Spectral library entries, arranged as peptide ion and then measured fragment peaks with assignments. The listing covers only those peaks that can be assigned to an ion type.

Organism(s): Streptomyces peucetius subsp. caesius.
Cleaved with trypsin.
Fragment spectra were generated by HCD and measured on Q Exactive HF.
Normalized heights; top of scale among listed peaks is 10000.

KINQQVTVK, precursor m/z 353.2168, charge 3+
```
84.045 (8833) Imm-Q-NH3
84.081 (10000) Imm-K-NH3
86.097 (2136) Imm-L/I
101.072 (2700) Imm-Q
101.108 (1142) a1+
129.103 (7896) y1-H2O+
130.087 (4067) y1-NH3+
147.113 (8003) y1+
242.187 (967) b2+
246.182 (1891) y2+
339.201 (972) b3-NH3+
347.229 (4751) y3+
356.231 (999) b3+
446.296 (2123) y4+
484.287 (1304) b4+
```
ID confidence: high